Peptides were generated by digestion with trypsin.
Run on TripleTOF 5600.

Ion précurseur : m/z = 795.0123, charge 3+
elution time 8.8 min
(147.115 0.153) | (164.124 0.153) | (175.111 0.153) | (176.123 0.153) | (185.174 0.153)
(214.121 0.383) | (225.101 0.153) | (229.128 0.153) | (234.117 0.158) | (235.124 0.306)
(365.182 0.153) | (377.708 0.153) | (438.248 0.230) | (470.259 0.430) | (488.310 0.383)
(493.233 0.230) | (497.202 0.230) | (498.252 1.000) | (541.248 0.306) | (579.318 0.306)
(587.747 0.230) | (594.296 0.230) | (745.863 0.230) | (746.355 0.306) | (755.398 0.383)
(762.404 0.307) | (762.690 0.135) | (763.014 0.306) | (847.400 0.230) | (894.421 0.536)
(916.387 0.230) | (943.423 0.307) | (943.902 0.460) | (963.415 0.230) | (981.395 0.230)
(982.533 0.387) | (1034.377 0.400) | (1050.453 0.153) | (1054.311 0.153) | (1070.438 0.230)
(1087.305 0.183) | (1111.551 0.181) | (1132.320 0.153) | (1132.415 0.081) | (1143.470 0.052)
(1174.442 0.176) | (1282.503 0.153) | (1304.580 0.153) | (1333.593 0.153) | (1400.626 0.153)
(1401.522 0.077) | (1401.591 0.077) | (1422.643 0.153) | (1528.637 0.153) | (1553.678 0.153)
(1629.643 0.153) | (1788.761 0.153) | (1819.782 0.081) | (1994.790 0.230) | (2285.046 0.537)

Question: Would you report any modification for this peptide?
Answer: Yes. Present: phosphorylation on S8.

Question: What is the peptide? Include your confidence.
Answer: VNFHPHDS[Phospho]EEELDHEVIEK
Probability correct: 0.99

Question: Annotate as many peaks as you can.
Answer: 147.115 [y1+]; 214.121 [b2+]; 377.708 [y6++]; 470.259 [a4+]; 488.310 [y4+]; 498.252 [b4+]; 587.747 [b10-H3PO4++]; 847.400 [b7+]; 894.421 [y15-H3PO4++]; 943.423 [y15++]; 982.533 [y8+]; 1111.551 [y9+]; 1401.522 [b11+]; 1553.678 [y13-H3PO4+]; 1629.643 [b13+]; 1788.761 [y14+]; 1994.790 [b16+]

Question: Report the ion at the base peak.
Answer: Peak at m/z 498.252, assigned b4+: the first 4 residues (VNFH), charge 1+.

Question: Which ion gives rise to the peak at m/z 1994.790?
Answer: The identity of the m/z 1994.790 peak is b16+: the first 16 residues (VNFHPHDSEEELDHEV), charge 1+.